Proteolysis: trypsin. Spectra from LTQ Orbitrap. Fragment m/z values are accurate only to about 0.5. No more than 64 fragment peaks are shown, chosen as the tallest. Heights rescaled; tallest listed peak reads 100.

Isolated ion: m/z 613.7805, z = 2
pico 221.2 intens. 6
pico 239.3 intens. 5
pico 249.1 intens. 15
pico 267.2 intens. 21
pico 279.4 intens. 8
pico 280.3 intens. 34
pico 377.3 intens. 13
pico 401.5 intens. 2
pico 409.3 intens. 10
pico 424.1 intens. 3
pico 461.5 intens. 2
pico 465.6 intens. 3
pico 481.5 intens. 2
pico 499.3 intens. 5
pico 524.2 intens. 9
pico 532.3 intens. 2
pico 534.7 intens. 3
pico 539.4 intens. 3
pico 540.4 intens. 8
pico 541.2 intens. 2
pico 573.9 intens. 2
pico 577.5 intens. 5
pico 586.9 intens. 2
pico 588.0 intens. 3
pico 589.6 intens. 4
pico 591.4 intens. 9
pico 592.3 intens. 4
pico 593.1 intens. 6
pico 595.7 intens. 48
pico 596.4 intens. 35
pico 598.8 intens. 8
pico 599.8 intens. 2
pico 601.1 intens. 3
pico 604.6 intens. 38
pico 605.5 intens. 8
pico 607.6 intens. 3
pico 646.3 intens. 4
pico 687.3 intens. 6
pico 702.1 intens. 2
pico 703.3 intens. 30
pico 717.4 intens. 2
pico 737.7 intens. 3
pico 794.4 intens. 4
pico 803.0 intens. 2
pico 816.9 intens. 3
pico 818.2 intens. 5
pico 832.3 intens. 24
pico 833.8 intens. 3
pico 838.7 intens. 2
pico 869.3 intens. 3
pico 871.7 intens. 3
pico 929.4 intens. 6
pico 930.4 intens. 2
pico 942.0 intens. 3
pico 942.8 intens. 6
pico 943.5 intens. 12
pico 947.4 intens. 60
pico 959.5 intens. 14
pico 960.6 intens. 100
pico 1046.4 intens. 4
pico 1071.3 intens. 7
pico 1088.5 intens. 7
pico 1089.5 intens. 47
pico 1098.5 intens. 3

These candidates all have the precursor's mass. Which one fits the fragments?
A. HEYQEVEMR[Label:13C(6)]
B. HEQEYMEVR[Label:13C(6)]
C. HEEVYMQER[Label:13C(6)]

(B)
The matched b and y ions number 7 for A, 13 for B and 4 for C.

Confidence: 99%
Identified fragments: 239.3 a_2, 249.1 b_2-H2O, 267.2 b_2, 280.3 y_2, 377.3 b_3-H2O, 409.3 y_3, 524.2 b_4, 540.4 y_4, 541.2 y_4 iso1, 604.6 prec-H2O^2, 687.3 b_5, 703.3 y_5, 832.3 y_6, 929.4 b_7-H2O, 943.5 y_7-NH3, 947.4 b_7, 960.6 y_7, 1046.4 b_8, 1089.5 y_8